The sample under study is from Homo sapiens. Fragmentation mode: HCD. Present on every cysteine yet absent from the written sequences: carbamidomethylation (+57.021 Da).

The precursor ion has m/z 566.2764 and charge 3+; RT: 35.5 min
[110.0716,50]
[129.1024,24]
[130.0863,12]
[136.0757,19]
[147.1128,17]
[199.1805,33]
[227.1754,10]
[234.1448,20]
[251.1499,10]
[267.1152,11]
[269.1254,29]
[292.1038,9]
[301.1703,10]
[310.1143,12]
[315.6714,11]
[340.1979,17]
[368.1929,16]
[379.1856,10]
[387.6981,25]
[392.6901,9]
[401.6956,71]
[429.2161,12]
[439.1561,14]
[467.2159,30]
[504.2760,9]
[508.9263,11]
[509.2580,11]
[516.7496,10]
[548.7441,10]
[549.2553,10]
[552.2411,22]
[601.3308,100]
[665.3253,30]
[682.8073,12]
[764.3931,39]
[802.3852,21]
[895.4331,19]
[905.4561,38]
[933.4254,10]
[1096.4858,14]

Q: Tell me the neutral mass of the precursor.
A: 1695.807 Da, from (m/z − 1.00728) × 3.

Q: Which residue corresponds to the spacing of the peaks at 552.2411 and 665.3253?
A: Spacing 113.0842 -> leucine or isoleucine (L/I), residue mass 113.0841.

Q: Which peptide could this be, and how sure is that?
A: {"GDHELLHMYPGNVSK": "high"}

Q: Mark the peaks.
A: [(110.0716, "H immonium"), (129.1024, "y1-H2O+"), (130.0863, "y1-NH3+"), (136.0757, "Y immonium"), (147.1128, "y1+"), (199.1805, "int. LL-CO"), (227.1754, "int. LL"), (234.1448, "y2+"), (251.1499, "int. LH"), (269.1254, "int. PGN"), (292.1038, "b3-H2O+"), (301.1703, "y6++"), (310.1143, "b3+"), (368.1929, "int. PGNV"), (392.6901, "b7-H2O++"), (401.6956, "b7++"), (439.1561, "b4+"), (467.2159, "b8++"), (504.2760, "y5+"), (508.9263, "y13+++"), (509.2580, "y13+++ isotope"), (516.7496, "y9++"), (548.7441, "b9++"), (552.2411, "b5+"), (601.3308, "y6+"), (665.3253, "b6+"), (682.8073, "b12++"), (764.3931, "y7+"), (802.3852, "b7+"), (895.4331, "y8+"), (933.4254, "b8+"), (1096.4858, "b9+")]